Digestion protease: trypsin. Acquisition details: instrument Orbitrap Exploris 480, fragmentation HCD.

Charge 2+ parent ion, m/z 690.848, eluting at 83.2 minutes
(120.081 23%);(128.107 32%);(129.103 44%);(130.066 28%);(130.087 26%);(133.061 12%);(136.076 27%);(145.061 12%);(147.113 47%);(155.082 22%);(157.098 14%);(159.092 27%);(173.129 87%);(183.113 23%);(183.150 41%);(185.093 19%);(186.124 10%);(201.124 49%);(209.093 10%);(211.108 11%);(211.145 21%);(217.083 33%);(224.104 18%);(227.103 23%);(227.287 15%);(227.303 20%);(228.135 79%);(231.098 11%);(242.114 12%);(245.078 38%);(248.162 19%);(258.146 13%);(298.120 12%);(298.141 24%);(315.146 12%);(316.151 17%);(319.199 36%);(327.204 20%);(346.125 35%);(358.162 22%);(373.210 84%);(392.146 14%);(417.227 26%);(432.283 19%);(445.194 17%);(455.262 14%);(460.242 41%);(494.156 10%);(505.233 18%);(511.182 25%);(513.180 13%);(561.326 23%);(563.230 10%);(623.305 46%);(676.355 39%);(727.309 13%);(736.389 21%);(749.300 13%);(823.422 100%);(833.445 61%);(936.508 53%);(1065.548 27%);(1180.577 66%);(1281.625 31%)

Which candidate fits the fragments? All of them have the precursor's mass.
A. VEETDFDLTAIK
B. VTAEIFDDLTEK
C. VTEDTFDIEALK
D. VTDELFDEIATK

Answer: D

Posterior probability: 0.99
Peak annotations:
y1+ 147.113
y2+ 248.162
y3+ 319.199
y4+ 432.283
y5+ 561.326
y6+ 676.355
y7+ 823.422
y8+ 936.508
y9+ 1065.548
y10+ 1180.577
y11+ 1281.625
b2+ 201.124
b3+ 316.151
b4+ 445.194
y1-H2O+ 129.103
y1-NH3+ 130.087
y8-NH3++ 460.242
b2-H2O+ 183.113
b3-H2O+ 298.141
a2+ 173.129
int(TD) 217.083
int(DE) 245.078
int(TDE) 346.125
int(DEL) 358.162
int(FDE) 392.146
int(DELF) 505.233
imm F 120.081